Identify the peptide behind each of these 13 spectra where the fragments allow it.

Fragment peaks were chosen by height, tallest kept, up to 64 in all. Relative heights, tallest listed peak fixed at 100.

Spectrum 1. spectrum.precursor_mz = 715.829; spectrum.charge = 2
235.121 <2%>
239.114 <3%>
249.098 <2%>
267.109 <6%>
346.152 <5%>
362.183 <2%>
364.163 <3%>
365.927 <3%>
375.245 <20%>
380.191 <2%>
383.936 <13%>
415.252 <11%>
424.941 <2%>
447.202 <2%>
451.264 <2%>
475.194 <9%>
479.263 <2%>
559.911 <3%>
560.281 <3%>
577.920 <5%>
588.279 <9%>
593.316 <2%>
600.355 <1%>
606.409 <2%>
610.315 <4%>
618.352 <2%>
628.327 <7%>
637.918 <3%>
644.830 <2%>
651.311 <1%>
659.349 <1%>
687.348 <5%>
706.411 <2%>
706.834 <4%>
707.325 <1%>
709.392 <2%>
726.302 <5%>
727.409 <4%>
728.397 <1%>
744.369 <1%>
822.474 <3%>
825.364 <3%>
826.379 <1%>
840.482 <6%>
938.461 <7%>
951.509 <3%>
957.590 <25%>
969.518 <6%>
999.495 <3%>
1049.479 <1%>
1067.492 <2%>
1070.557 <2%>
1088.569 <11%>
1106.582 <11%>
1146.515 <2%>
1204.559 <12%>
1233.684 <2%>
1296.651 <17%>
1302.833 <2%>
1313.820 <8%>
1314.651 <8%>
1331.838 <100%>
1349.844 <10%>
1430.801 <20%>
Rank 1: EPHELVGSS(ph)PHR(+6)
Posterior probability: 0.80
Other possibilities: EPHELVGS(ph)SPHR(+6) (0.20)
The site of the modification is ambiguous.
Protein's organism: Homo sapiens
Annotation (first sequence): [(346.15, "b3-H2O"), (362.18, "internal-HEL-H2O"), (364.16, "b3"), (380.19, "internal-HEL"), (415.25, "y3"), (475.19, "b4-H2O"), (479.26, "internal-HELV"), (588.28, "b5-H2O"), (628.33, "y6-H3PO4"), (651.31, "y11^2"), (687.35, "b6-H2O"), (706.83, "precursor-H2O^2"), (707.33, "precursor-NH3^2"), (726.30, "y6"), (744.37, "b7-H2O"), (825.36, "y7"), (826.38, "y7 isotope"), (840.48, "y8-H3PO4"), (938.46, "y8"), (969.52, "y9-H3PO4"), (1049.48, "y9-H2O"), (1067.49, "y9"), (1106.58, "y10-H3PO4"), (1204.56, "y10")]

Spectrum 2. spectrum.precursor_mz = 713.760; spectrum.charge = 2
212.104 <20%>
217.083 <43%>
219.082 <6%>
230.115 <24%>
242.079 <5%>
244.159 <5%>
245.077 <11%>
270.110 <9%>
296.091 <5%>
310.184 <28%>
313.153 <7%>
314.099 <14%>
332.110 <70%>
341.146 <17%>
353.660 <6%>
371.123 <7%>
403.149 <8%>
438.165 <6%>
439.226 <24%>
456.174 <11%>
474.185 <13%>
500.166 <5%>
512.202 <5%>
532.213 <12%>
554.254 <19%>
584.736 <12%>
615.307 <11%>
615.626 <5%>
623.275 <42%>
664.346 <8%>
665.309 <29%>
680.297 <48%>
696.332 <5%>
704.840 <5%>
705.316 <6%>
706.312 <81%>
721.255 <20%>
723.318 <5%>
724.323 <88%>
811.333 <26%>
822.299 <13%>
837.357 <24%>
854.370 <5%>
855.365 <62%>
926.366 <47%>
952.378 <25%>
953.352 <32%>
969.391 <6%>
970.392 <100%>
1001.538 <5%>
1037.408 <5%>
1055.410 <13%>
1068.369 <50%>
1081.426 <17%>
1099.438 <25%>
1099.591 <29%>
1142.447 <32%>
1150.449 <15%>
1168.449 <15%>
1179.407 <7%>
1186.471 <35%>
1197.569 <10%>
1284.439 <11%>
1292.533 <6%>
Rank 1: AASEDMTS(ph)DEER(+6)
Posterior probability: 0.99
Modifications: phosphorylation on S8 and a heavy SILAC label on R12
Elemental formula: C44[13C]6H82N15O29PS
Calculated mass: 1425.5062 Da
Share of listed intensity explained: 56%
Bonds covered: 9 of 11
Protein's organism: Homo sapiens
Annotation: [(212.10, "b3-H2O"), (217.08, "internal-SE"), (230.12, "b3"), (245.08, "internal-ED"), (310.18, "y2"), (314.10, "internal-SED-H2O"), (332.11, "internal-SED"), (341.15, "b4-H2O"), (403.15, "internal-ASED"), (439.23, "y3"), (456.17, "b5-H2O"), (474.19, "b5"), (554.25, "y4"), (623.28, "y5-H3PO4"), (721.26, "y5"), (724.32, "y6-H3PO4"), (822.30, "y6"), (855.37, "y7-H3PO4"), (970.39, "y8-H3PO4"), (1068.37, "y8"), (1099.44, "y9-H3PO4"), (1179.41, "y9-H2O"), (1186.47, "y10-H3PO4"), (1284.44, "y10")]

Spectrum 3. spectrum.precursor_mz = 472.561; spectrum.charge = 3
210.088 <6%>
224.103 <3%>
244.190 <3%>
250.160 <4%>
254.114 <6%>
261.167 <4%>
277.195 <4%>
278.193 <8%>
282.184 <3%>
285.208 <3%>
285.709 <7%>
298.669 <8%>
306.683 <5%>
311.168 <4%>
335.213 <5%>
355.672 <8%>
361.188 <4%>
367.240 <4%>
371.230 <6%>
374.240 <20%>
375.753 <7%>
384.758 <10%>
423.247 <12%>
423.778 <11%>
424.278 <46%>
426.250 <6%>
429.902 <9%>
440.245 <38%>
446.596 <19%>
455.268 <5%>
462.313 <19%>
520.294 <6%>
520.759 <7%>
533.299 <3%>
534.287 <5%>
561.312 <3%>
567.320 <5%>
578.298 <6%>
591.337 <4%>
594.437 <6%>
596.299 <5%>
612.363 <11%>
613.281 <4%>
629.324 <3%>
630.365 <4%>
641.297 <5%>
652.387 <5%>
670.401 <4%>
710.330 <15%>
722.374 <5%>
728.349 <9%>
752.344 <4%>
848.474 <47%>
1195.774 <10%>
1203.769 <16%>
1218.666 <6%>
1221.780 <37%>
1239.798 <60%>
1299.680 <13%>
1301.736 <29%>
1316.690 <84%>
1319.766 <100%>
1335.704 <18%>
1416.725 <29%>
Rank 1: R(+6)SS(ph)R(+6)DMAGGAGPR(+6)
Posterior probability: 0.70
Other possibilities: R(+6)S(ph)SR(+6)DMAGGAGPR(+6) (0.20)
The site of the modification is ambiguous.
Protein's organism: Homo sapiens
Annotation (first sequence): [(250.16, "b2"), (261.17, "y2-NH3"), (278.19, "y2"), (298.67, "b5-H3PO4^2"), (335.21, "y3"), (520.29, "y6"), (520.76, "b11-H3PO4^2"), (578.30, "y12-H3PO4^2"), (591.34, "y7"), (722.37, "y8")]

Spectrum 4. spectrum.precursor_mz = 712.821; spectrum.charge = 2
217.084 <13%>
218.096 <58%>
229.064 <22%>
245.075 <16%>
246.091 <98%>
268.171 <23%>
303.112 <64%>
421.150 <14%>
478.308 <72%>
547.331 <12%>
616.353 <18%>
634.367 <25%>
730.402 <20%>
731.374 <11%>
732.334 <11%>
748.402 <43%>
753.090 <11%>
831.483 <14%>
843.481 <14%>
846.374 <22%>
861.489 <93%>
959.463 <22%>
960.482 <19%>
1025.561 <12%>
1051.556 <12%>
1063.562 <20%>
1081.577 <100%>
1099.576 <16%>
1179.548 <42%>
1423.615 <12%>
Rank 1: NMGYLNSS(ph)PLSR(+6)
Posterior probability: 0.90
Other possibilities: NMGYLNS(ph)SPLSR(+6) (0.10)
The site of the modification is ambiguous.
Modifications: phosphorylation on S8 and a heavy SILAC label on R12
Elemental formula: C50[13C]6H92N17O22PS
Calculated mass: 1423.6262 Da
Share of listed intensity explained: 78%
Bonds covered: 7 of 11
Protein's organism: Homo sapiens
Annotation (first sequence): [(218.10, "a2"), (229.06, "b2-NH3"), (246.09, "b2"), (268.17, "y2"), (303.11, "b3"), (478.31, "y4"), (547.33, "y5-H3PO4"), (634.37, "y6-H3PO4"), (732.33, "y6"), (748.40, "y7-H3PO4"), (846.37, "y7"), (861.49, "y8-H3PO4"), (959.46, "y8"), (960.48, "y8 isotope"), (1081.58, "y10-H3PO4"), (1179.55, "y10")]

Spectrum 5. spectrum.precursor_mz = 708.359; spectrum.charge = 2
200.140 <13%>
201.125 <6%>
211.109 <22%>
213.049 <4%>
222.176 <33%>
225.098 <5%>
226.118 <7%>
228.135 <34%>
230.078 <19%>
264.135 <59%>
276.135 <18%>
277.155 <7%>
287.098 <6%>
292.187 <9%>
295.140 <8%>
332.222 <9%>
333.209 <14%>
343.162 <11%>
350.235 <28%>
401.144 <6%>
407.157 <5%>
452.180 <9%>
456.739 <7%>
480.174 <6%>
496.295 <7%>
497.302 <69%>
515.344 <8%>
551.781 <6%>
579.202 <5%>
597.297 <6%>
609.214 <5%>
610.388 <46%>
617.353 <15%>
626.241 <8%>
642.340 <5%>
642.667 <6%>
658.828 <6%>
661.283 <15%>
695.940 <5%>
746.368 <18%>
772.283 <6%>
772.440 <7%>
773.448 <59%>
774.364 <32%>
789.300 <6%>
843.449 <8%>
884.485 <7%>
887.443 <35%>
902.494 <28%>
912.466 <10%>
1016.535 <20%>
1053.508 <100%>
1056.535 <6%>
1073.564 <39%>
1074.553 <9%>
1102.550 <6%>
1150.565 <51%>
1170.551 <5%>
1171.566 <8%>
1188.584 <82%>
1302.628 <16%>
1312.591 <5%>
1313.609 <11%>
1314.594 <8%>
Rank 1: LNDGNEYLFQAK(+4)
Posterior probability: 0.99
Modifications: a SILAC label on K12
Elemental formula: C63H90[2H]4N16O21
Calculated mass: 1414.7031 Da
Share of listed intensity explained: 55%
Bonds covered: 10 of 11
Protein's organism: Homo sapiens
Annotation: [(200.14, "a2"), (211.11, "b2-NH3"), (222.18, "y2"), (228.14, "b2"), (230.08, "internal-ND"), (276.14, "internal-FQ"), (277.16, "internal-YL"), (287.10, "internal-NDG"), (332.22, "y3-H2O"), (333.21, "y3-NH3"), (343.16, "b3"), (350.24, "y3"), (401.14, "internal-NDGN"), (407.16, "internal-NEY"), (497.30, "y4"), (610.39, "y5"), (626.24, "b6-NH3"), (773.45, "y6"), (789.30, "b7-NH3"), (884.49, "y7-H2O"), (902.49, "y7"), (1016.54, "y8"), (1056.54, "y9-NH3"), (1073.56, "y9"), (1074.55, "y9 isotope"), (1171.57, "y10-NH3"), (1188.58, "y10"), (1302.63, "y11")]

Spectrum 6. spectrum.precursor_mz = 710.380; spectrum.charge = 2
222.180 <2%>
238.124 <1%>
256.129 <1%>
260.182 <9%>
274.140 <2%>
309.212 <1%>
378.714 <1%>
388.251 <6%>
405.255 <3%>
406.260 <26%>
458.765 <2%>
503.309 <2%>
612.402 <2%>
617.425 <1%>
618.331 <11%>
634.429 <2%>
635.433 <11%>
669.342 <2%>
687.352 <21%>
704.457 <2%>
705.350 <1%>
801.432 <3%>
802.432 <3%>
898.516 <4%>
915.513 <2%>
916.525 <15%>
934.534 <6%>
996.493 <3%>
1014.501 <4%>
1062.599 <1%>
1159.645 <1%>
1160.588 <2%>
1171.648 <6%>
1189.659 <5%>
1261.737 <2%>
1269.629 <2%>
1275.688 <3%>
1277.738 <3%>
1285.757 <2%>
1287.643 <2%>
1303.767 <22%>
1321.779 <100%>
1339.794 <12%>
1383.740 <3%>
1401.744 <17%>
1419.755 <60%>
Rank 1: R(+6)PATADS(ph)PK(+4)PSAK(+4)
Posterior probability: 0.99
Modifications: a heavy SILAC label on R1, phosphorylation on S7, a SILAC label on K9 and a SILAC label on K13
Elemental formula: C50[13C]6H89[2H]8N18O22P
Calculated mass: 1418.7466 Da
Share of listed intensity explained: 48%
Bonds covered: 6 of 12
Protein's organism: Homo sapiens
Annotation: [(256.13, "internal-PSA"), (260.18, "b2"), (388.25, "y4-H2O"), (406.26, "y4"), (458.77, "b9-H3PO4^2"), (503.31, "b5"), (617.43, "y6-H2O"), (618.33, "b6"), (635.43, "y6"), (687.35, "b7-H3PO4"), (704.46, "y7-H3PO4"), (802.43, "y7"), (916.53, "b9-H3PO4"), (996.49, "b9-H2O"), (1014.50, "b9"), (1062.60, "y11-H3PO4"), (1160.59, "y11"), (1171.65, "b12-H3PO4"), (1269.63, "b12"), (1419.76, "precursor")]

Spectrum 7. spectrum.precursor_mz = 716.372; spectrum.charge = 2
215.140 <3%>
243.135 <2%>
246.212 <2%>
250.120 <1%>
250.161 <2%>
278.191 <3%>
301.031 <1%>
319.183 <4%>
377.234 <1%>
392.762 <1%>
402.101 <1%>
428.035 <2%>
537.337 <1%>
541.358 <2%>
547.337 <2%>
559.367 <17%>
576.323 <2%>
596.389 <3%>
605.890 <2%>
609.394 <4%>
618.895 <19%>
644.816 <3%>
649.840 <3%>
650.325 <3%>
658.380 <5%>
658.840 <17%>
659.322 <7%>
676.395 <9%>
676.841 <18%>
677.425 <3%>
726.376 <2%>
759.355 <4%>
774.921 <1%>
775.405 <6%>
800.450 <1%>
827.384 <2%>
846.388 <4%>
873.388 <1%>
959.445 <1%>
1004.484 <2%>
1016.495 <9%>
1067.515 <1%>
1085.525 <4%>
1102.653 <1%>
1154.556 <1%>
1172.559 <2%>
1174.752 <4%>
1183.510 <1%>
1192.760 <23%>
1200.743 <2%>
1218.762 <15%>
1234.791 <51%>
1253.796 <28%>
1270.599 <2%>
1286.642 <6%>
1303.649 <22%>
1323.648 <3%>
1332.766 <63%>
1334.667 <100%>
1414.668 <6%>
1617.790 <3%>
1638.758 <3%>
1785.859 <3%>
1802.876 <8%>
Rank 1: R(+6)SLT(ph)R(+6)S(ph)PPAIR(+6)
Posterior probability: 0.55
Other possibilities: R(+6)S(ph)LTR(+6)S(ph)PPAIR(+6) (0.35)
The site of the modification is ambiguous.
Protein's organism: Homo sapiens
Annotation (first sequence): [(250.16, "b2"), (559.37, "y5"), (726.38, "y6"), (775.41, "b6-H3PO4"), (873.39, "b6"), (1067.52, "b8")]

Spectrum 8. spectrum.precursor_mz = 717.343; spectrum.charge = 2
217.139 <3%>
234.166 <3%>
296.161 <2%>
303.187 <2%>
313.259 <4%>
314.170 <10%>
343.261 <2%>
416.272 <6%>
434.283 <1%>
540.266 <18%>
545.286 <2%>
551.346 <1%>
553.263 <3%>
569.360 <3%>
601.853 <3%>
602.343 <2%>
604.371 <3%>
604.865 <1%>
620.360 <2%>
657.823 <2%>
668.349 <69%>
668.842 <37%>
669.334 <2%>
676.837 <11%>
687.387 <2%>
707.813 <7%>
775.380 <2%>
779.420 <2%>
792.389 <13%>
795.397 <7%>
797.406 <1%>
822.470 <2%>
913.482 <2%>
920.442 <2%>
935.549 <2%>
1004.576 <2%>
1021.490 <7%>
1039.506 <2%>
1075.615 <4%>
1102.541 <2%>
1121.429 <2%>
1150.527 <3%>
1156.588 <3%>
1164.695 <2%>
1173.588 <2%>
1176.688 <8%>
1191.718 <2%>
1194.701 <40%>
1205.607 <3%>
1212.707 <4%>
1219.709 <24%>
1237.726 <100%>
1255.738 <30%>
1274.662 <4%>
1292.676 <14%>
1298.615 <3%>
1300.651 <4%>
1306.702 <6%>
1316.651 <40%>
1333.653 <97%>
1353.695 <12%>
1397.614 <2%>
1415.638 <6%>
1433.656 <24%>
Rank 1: AR(+6)S(ph)LPSS(ph)PER(+6)R(+6)
Posterior probability: 0.65
Other possibilities: AR(+6)S(ph)LPS(ph)SPER(+6)R(+6) (0.25)
The site of the modification is ambiguous.
Protein's organism: Homo sapiens
Annotation (first sequence): [(217.14, "b2-NH3"), (234.17, "b2"), (303.19, "b3-H3PO4"), (343.26, "y2"), (416.27, "b4-H3PO4"), (551.35, "y4-H2O"), (569.36, "y4"), (668.35, "precursor-H3PO4^2"), (668.84, "precursor-H3PO4^2 isotope"), (669.33, "precursor-H3PO4^2 2nd isotope"), (822.47, "y7-H3PO4"), (920.44, "y7"), (935.55, "y8-H3PO4"), (1102.54, "y9-H3PO4")]

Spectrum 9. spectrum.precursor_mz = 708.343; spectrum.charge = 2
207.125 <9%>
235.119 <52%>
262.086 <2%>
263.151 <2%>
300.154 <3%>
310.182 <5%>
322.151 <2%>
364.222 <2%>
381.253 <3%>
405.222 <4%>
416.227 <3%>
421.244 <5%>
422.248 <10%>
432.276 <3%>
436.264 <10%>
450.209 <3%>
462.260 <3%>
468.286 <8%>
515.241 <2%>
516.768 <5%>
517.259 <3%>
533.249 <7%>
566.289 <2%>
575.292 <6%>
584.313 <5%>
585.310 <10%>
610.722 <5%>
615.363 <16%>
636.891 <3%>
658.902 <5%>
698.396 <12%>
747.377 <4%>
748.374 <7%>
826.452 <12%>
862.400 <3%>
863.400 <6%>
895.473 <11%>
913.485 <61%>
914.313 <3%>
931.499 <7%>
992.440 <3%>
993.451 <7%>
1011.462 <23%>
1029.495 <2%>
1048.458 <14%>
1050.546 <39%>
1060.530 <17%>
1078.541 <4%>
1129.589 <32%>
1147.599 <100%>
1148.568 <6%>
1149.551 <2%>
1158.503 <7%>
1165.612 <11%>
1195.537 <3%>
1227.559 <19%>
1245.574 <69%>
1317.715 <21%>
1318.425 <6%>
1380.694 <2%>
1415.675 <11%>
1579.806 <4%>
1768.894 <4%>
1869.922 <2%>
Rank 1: GIPHSQT(ph)FSSIR(+6)
Posterior probability: 0.95
Modifications: phosphorylation on T7 and a heavy SILAC label on R12
Elemental formula: C52[13C]6H93N18O21P
Calculated mass: 1414.6702 Da
Share of listed intensity explained: 62%
Bonds covered: 5 of 11
Protein's organism: Homo sapiens
Annotation: [(207.13, "internal-PH-CO"), (235.12, "internal-PH"), (322.15, "internal-PHS"), (364.22, "y3-NH3"), (381.25, "y3"), (405.22, "b4"), (450.21, "internal-PHSQ"), (468.29, "y4"), (615.36, "y5"), (698.40, "y6-H3PO4"), (826.45, "y7-H3PO4"), (913.49, "y8-H3PO4"), (993.45, "y8-H2O"), (1011.46, "y8"), (1050.55, "y9-H3PO4"), (1147.60, "y10-H3PO4"), (1227.56, "y10-H2O"), (1245.57, "y10"), (1415.68, "precursor")]

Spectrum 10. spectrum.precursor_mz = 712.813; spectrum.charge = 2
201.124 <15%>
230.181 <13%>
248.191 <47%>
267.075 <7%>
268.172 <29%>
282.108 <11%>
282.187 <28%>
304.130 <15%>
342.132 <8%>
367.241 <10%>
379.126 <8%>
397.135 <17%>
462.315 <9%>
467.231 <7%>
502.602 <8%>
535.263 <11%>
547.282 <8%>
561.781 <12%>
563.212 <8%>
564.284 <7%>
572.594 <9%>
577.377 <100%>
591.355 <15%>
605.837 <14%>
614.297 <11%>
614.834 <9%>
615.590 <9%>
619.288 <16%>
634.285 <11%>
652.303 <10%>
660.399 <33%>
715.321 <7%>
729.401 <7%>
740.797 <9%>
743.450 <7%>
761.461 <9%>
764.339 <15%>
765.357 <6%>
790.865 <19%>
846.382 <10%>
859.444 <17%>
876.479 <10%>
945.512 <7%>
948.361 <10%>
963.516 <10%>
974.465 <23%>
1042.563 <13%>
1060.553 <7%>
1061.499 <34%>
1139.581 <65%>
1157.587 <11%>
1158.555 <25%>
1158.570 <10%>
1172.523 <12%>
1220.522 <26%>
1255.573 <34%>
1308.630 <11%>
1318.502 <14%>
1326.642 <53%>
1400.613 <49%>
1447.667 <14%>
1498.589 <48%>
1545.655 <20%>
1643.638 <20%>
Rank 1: VS(ph)PSDTT(ph)PLVSR(+6)
Posterior probability: 0.95
Modifications: phosphorylation on S2, phosphorylation on T7 and a heavy SILAC label on R12
Elemental formula: C47[13C]6H93N15O26P2
Calculated mass: 1423.6093 Da
Share of listed intensity explained: 25%
Bonds covered: 7 of 11
Protein's organism: Homo sapiens
Annotation: [(267.08, "b2"), (268.17, "y2"), (367.24, "y3"), (462.32, "y4-H2O"), (577.38, "y5"), (614.30, "y11-H3PO4^2"), (761.46, "y7-H3PO4"), (859.44, "y7"), (963.52, "y9-H3PO4"), (974.47, "y8"), (1061.50, "y9"), (1158.56, "y10")]

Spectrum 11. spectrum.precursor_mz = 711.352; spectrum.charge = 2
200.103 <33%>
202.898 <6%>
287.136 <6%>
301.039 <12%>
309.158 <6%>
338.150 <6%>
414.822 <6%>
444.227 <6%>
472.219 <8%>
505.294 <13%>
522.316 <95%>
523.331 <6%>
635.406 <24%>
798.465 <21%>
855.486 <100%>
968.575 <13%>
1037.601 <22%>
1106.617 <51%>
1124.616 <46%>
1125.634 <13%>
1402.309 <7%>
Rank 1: AQSS(ph)LGYIPLMR(+6)
Posterior probability: 0.95
Other possibilities: AQS(ph)SLGYIPLMR(+6) (0.05)
The site of the modification is ambiguous.
Modifications: phosphorylation on S4 and a heavy SILAC label on R12
Elemental formula: C53[13C]6H99N16O20PS
Calculated mass: 1420.6881 Da
Share of listed intensity explained: 77%
Bonds covered: 7 of 11
Protein's organism: Homo sapiens
Annotation (first sequence): [(200.10, "b2"), (287.14, "b3"), (505.29, "y4-NH3"), (522.32, "y4"), (635.41, "y5"), (798.47, "y6"), (855.49, "y7"), (968.58, "y8"), (1037.60, "y9-H3PO4"), (1124.62, "y10-H3PO4"), (1125.63, "y10-H3PO4 isotope")]

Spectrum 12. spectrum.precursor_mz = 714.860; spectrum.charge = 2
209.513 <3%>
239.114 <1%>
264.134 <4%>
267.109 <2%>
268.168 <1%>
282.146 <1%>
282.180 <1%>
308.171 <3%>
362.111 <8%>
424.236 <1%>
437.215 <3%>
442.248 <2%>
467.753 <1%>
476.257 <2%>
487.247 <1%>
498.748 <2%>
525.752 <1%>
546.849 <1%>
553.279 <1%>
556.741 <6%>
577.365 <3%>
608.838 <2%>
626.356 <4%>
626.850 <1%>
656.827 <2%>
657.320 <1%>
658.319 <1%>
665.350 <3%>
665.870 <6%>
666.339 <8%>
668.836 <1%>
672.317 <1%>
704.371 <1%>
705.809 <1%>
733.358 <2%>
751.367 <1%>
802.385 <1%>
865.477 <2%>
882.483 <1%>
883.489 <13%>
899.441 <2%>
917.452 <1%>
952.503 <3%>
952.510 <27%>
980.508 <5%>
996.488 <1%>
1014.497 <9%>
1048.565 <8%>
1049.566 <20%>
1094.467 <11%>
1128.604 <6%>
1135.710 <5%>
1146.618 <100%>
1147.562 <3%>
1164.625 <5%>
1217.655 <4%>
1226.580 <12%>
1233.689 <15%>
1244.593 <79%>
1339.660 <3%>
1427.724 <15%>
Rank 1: LAPPS(ph)PAR(+6)EGTDK(+4)
Posterior probability: 0.99
Modifications: phosphorylation on S5, a heavy SILAC label on R8 and a SILAC label on K13
Elemental formula: C51[13C]6H92[2H]4N17O23P
Calculated mass: 1427.7055 Da
Share of listed intensity explained: 64%
Bonds covered: 7 of 12
Protein's organism: Homo sapiens
Annotation: [(282.18, "b3"), (362.11, "internal-PPS(ph)"), (424.24, "y4"), (442.25, "y8^2"), (525.75, "y9^2"), (553.28, "y5"), (658.32, "y12^2"), (665.87, "precursor-H3PO4^2"), (865.48, "y8-H2O"), (883.49, "y8"), (952.51, "y9-H3PO4"), (1049.57, "y10-H3PO4"), (1146.62, "y11-H3PO4"), (1217.66, "y12-H3PO4"), (1226.58, "y11-H2O"), (1244.59, "y11")]

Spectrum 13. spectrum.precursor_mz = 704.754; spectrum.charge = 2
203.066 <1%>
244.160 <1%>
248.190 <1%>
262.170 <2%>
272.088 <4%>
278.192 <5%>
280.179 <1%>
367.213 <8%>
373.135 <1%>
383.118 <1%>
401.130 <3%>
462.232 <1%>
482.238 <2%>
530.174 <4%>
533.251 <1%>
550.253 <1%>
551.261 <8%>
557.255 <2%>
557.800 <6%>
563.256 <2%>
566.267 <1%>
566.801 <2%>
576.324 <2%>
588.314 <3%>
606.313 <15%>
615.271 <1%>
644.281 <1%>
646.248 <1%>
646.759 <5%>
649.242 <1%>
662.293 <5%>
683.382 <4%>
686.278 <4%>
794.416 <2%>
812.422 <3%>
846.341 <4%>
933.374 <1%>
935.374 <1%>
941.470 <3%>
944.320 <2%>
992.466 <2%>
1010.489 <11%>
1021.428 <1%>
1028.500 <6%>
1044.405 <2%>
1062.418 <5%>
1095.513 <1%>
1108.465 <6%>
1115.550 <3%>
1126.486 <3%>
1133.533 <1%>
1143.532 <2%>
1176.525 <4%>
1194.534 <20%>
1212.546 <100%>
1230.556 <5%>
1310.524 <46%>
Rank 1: S(ph)DSEEK(+4)S(ph)DSEK(+4)
Posterior probability: 0.90
Other possibilities: SDS(ph)EEK(+4)S(ph)DSEK(+4) (0.10)
The site of the modification is ambiguous.
Modifications: phosphorylation on S1, a SILAC label on K6, phosphorylation on S7 and a SILAC label on K11
Elemental formula: C47H71[2H]8N13O32P2
Calculated mass: 1407.4931 Da
Share of listed intensity explained: 20%
Bonds covered: 5 of 10
Protein's organism: Homo sapiens
Annotation (first sequence): [(262.17, "y2-H2O"), (272.09, "b3-H3PO4"), (280.18, "y2"), (367.21, "y3"), (401.13, "b4-H3PO4"), (482.24, "y4"), (530.17, "b5-H3PO4"), (551.26, "y5-H3PO4"), (649.24, "y5"), (662.29, "b6-H3PO4"), (683.38, "y6-H3PO4"), (812.42, "y7-H3PO4"), (941.47, "y8-H3PO4"), (944.32, "b8-H3PO4"), (1021.43, "y8-H2O"), (1028.50, "y9-H3PO4"), (1108.47, "y9-H2O"), (1126.49, "y9"), (1143.53, "y10-H3PO4")]

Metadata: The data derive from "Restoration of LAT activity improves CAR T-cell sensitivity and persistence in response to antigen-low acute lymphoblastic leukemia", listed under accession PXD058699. Material from Homo sapiens was analysed. The protease used was trypsin. Analysis was carried out on Q Exactive HF-X. Fragment m/z values are singly charged equivalents where a charge could be assigned, and as recorded otherwise.